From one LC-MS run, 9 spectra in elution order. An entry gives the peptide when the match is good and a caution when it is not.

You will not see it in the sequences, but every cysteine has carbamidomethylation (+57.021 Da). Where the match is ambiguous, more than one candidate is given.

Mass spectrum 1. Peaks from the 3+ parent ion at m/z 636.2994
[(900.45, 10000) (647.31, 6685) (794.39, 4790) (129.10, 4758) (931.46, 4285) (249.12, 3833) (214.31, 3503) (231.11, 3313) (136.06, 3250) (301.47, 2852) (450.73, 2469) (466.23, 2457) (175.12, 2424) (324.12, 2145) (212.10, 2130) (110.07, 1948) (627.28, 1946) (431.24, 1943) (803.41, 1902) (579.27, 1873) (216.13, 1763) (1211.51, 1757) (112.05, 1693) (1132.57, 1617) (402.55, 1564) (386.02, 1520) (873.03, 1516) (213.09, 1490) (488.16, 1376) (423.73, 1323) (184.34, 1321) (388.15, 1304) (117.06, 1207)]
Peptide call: EFEEESKQPGVSEQQR (0.90)
Mass error: +3.1 ppm
Cleavages seen: 5 of 15
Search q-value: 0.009
Residues the ladder does not order: E1-Q8, G10-V11, S12-E13
Interpreted peaks:
mz,ion
175.12,y_1
249.12,a_2
388.15,b_3-H2O
431.24,y_3
450.73,y_8(2+)
647.31,y_5
803.41,y_7
900.45,y_8

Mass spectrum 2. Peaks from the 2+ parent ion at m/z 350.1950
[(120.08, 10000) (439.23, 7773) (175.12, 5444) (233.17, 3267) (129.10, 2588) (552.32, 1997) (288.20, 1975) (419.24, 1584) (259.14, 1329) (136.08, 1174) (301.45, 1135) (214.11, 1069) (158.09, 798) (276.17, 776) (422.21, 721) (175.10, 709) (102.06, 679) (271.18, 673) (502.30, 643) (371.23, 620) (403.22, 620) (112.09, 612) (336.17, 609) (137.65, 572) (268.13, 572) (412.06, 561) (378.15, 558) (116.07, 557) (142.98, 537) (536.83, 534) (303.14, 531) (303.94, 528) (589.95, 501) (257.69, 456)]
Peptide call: unidentified

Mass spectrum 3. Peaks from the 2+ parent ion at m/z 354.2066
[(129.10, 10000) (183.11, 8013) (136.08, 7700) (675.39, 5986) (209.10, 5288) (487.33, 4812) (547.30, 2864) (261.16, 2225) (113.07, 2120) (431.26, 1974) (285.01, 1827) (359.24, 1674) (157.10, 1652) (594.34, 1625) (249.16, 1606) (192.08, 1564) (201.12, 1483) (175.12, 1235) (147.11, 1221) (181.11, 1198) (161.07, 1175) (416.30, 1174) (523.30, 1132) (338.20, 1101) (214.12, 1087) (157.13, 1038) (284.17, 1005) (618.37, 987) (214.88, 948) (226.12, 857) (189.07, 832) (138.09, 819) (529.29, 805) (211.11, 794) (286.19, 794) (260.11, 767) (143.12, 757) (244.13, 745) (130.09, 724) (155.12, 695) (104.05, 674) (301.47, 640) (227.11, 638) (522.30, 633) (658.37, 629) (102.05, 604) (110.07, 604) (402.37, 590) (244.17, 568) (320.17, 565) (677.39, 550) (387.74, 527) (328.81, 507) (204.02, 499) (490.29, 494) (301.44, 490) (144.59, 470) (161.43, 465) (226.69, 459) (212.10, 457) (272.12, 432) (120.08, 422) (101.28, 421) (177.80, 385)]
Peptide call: not identified

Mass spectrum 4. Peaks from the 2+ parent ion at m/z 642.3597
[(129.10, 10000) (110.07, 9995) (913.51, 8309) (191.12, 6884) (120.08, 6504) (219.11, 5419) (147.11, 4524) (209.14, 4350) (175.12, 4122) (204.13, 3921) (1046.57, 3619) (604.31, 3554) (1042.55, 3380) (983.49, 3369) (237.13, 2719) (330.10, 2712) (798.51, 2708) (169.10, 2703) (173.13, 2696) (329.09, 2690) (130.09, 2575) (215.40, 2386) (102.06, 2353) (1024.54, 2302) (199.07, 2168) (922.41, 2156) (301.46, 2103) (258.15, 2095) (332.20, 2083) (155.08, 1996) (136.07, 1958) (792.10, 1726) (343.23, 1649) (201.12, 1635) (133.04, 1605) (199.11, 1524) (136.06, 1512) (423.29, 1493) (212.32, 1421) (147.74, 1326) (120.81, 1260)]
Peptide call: no reliable match

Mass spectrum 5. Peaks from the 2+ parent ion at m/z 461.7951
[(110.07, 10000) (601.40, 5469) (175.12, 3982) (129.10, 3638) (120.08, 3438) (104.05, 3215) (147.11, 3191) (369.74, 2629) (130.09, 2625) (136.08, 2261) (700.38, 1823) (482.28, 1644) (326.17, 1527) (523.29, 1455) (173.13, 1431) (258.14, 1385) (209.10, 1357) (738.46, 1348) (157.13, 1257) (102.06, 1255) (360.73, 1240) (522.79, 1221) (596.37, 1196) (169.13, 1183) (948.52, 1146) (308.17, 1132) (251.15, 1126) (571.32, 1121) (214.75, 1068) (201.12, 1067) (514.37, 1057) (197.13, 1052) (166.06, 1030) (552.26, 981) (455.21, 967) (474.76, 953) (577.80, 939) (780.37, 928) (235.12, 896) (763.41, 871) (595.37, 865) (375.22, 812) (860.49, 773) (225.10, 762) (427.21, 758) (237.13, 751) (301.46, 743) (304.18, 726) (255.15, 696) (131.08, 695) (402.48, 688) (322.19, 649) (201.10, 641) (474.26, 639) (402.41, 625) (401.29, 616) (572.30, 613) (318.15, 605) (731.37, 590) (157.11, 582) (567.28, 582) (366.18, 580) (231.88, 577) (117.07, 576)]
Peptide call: ALHSLLLR (0.80)
Interpreted peaks:
mz,ion
110.07,Imm-H
157.11,y_1-H2O
157.13,a_2
175.12,y_1
304.18,b_3-H2O
322.19,b_3
360.73,y_6-H2O(2+)
369.74,y_6(2+)
401.29,y_3
514.37,y_4
601.40,y_5
738.46,y_6

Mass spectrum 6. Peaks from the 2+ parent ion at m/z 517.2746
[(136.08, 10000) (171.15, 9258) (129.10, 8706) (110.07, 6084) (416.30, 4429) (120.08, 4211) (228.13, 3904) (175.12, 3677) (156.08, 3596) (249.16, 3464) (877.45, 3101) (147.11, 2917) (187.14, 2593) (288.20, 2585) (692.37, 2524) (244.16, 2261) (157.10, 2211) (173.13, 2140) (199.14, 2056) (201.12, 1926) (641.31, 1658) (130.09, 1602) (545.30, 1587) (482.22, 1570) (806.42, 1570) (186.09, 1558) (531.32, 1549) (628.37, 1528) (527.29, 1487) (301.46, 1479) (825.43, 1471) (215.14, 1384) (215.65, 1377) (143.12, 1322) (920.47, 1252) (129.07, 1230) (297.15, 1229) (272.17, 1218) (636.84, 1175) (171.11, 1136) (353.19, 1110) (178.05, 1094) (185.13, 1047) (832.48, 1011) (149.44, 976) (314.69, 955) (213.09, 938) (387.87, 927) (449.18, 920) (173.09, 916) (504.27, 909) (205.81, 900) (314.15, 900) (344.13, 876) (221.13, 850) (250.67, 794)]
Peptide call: GVANFQLER (0.80)
Interpreted peaks:
mz,ion
120.08,Imm-F
129.10,a_2
157.10,b_2
175.12,y_1
228.13,b_3
527.29,y_4-H2O
545.30,y_4
692.37,y_5
806.42,y_6
877.45,y_7

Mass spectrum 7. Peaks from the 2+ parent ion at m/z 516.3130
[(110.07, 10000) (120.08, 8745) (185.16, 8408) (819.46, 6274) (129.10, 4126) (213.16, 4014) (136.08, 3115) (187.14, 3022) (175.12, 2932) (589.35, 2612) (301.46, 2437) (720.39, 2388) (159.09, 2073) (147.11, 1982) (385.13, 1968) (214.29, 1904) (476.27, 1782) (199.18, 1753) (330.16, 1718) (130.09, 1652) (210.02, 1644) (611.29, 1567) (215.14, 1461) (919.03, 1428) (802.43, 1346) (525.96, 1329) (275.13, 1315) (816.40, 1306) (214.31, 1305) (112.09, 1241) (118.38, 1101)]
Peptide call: VIVMLSELK (0.95)
Mass error: +1.7 ppm
Cleavages seen: 5 of 8
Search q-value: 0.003
Protein's organism: Sus scrofa
Residues the ladder does not order: V1-I2, S6-L8
Interpreted peaks:
mz,ion
129.10,y_1-H2O
130.09,y_1-NH3
147.11,y_1
185.16,a_2
213.16,b_2
476.27,y_4
589.35,y_5
720.39,y_6
802.43,y_7-NH3
819.46,y_7

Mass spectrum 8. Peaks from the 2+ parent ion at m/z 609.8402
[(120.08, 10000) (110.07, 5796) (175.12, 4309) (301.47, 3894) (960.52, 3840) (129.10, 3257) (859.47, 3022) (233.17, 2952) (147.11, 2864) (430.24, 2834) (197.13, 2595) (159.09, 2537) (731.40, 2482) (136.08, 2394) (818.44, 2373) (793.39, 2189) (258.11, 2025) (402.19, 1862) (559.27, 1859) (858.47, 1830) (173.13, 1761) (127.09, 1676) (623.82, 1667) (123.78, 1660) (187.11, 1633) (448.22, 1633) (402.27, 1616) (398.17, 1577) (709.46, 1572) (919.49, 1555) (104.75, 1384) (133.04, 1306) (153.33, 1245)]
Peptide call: VSLTLGSIWDK (0.85)
Mass error: +0.2 ppm
Cleavages seen: 5 of 10
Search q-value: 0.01
Protein's organism: Sus scrofa
Residues the ladder does not order: V1-S2, L5-I8, W9-D10
Interpreted peaks:
mz,ion
129.10,y_1-H2O
147.11,y_1
159.09,Imm-W
187.11,b_2
448.22,y_3
818.44,y_7
919.49,y_8

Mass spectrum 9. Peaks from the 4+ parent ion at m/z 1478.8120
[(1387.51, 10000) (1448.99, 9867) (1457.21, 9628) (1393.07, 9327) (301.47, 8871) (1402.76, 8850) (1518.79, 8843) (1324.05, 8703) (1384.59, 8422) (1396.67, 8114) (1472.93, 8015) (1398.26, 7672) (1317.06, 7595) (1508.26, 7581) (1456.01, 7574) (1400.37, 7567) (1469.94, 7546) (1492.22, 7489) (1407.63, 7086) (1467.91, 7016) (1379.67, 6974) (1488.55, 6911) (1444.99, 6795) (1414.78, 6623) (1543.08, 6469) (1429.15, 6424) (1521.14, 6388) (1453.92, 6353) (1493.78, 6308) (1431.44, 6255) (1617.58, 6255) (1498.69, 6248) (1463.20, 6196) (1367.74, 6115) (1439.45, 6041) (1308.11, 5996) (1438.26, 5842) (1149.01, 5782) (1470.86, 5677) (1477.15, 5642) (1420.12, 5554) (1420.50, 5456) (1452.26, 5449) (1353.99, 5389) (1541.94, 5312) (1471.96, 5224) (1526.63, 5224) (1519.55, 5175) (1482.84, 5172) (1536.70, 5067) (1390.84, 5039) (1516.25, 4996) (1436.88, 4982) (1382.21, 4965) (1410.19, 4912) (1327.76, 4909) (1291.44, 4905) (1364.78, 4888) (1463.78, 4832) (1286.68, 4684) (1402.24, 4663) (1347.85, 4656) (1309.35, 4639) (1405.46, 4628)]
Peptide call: unknown

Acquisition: The biological source of the sample is Sus scrofa domesticus. Cleavage enzyme: trypsin. Spectra were acquired by HCD fragmentation; the instrument was Q Exactive HF.